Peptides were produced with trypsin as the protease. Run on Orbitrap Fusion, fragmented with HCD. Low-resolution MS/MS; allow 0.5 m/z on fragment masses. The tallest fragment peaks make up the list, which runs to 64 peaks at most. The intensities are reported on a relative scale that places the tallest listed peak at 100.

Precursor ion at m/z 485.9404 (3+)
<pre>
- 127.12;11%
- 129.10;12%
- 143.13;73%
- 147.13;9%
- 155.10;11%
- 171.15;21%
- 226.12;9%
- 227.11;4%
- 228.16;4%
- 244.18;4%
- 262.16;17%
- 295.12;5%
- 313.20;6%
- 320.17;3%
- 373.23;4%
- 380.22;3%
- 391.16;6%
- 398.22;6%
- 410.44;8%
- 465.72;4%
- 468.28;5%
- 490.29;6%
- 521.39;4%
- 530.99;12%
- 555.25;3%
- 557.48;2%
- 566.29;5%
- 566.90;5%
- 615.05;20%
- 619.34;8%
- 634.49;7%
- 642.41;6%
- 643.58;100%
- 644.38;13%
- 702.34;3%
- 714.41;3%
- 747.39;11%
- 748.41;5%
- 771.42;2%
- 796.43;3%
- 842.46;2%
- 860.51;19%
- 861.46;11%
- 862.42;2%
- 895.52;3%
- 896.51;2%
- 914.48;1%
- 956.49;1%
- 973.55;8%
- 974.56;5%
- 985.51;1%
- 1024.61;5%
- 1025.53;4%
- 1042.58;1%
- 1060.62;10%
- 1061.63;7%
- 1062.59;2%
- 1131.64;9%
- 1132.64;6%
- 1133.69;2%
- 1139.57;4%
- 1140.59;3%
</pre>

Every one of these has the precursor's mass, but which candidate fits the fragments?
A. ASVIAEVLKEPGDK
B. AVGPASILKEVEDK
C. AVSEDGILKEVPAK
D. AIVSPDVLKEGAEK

B, peptide AVGPASILKEVEDK. Matched b and y ions by option: 2 for A, 16 for B, 6 for C and 3 for D.

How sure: 99%
Assignments:
147.13	y1+
262.16	y2+
391.16	y3+
490.29	y4+
619.34	y5+
747.39	y6+
860.51	y7+
973.55	y8+
1060.62	y9+
530.99	y9++
1131.64	y10+
566.29	y10++
615.05	y11++
643.58	y12++
171.15	b2+
228.16	b3+
129.10	y1-H2O+
244.18	y2-H2O+
373.23	y3-H2O+
634.49	y12-H2O++
143.13	a2+
410.44	b9-H2O++ or y11+++
748.41	y6+ isotope
861.46	y7+ isotope
974.56	y8+ isotope
1061.63	y9+ isotope
1132.64	y10+ isotope